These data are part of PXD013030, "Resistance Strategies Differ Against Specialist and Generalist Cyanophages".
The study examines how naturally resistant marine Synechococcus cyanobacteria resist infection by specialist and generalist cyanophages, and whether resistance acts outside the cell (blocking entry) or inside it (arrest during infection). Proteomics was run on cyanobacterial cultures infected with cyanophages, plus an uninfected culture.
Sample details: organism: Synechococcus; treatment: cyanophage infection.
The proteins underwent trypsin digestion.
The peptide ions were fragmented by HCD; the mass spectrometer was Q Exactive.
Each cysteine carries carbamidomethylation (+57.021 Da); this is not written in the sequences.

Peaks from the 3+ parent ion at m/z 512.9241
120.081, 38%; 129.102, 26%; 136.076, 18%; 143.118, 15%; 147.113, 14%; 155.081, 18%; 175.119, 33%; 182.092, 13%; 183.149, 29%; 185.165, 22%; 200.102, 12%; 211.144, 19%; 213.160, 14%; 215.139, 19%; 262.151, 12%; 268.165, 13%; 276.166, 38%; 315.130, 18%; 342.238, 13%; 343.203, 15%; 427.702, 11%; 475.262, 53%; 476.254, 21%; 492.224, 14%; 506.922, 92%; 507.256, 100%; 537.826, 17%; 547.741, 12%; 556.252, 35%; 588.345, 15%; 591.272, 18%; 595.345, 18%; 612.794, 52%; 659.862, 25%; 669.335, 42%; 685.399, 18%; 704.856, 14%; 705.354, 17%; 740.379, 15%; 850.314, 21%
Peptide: QAILQELQDAETR + a sodium ion in place of a proton (+21.982 Da) (site open)
Posterior probability: 0.90
Lower-ranked matches: none
Neutral mass: 1535.750 Da
Ion assignments:
- y1, 175.119
- b2-H2O, 182.092
- b2, 200.102
- y2, 276.166
- int. QDA, 315.130
- y8++, 492.224
- prec-H2O+++, 506.922
- prec-H2O+++ isotope, 507.256
- y9-NH3++, 547.741
- y9++, 556.252
- y5, 591.272
- y10++, 612.794
- y11++, 669.335
- y12++, 704.856
- b6, 705.354